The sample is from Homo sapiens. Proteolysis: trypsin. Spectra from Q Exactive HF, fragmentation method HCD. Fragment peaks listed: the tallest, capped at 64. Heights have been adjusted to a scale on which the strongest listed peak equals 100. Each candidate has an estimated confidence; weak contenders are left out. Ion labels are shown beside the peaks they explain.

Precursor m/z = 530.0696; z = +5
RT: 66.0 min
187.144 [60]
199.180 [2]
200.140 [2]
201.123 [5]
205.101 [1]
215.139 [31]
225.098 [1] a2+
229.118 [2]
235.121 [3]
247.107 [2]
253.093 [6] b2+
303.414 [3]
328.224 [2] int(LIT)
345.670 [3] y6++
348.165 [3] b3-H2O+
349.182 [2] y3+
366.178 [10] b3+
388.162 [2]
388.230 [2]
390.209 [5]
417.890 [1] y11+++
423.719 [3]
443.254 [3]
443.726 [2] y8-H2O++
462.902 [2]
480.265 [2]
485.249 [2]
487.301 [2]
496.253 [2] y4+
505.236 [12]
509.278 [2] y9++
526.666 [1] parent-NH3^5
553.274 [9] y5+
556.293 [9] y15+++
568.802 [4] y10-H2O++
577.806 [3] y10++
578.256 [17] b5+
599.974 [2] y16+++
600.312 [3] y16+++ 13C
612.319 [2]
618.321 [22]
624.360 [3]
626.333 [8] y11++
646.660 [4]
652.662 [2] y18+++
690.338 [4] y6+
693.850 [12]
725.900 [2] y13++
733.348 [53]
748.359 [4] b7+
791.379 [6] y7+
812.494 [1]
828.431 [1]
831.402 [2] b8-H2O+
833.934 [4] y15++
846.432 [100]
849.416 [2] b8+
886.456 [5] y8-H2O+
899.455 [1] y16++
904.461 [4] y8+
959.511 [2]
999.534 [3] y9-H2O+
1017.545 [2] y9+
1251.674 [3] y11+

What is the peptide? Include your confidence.
HDIPDLGTMSEAKPHLITHGFSSR - 0.99

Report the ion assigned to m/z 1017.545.
m/z: 1017.545 | Ion: y9+ | Description: the last 9 residues (LITHGFSSR), charge 1+

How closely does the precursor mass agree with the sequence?
Calculation gives m/z 530.0677, hence an error of +3.6 ppm.

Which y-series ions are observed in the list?
y3, y4, y5, y6, y7, y8, y9, y10, y11, y13, y15, y16 and y18.